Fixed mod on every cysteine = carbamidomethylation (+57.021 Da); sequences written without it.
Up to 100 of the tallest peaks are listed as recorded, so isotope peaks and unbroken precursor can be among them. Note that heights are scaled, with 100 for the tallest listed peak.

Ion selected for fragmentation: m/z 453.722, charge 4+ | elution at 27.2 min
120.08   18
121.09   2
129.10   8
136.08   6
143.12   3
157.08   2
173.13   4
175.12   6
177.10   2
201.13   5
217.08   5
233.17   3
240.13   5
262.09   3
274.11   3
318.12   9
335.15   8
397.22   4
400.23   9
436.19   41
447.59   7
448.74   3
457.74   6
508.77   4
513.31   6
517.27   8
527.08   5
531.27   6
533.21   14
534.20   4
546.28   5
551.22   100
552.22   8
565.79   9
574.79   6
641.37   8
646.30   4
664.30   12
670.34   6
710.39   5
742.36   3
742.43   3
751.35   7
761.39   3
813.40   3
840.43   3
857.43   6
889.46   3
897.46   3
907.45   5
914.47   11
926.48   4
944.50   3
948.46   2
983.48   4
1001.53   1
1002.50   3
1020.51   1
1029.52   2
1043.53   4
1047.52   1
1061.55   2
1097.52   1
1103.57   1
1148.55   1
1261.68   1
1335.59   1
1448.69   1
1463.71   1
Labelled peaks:
120.08 Imm-F
121.09 Imm-F 13C
173.13 SL-CO internal
175.12 y1
201.13 SL internal
318.12 y2-NH3
335.15 y2
400.23 b3
436.19 y3
448.74 b8-H2O++
457.74 b8++
513.31 b4
531.27 b9++
533.21 y4-H2O
534.20 y4-NH3
551.22 y4
565.79 b10-H2O++
574.79 b10++
641.37 b5
646.30 y5-H2O
664.30 y5
742.43 b6
751.35 y6
840.43 b7-NH3
897.46 b8-NH3
914.47 b8
1043.53 b9-H2O
1061.55 b9
1148.55 b10
Best hit: RKDIQTDGFSLDTCR (very high, 99%)
PTMs: only the fixed ones
Molecular formula: C74H122N24O27S
Matched intensity: 69%
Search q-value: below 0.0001
Neutral mass: 1810.859 Da

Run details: This one is from Cyprinus carpio. Conditions of this sample: material: skin mucus; treatment: non-exposed control; group: non-exposed control. Cleavage enzyme: trypsin. The instrument in this experiment was TripleTOF 5600.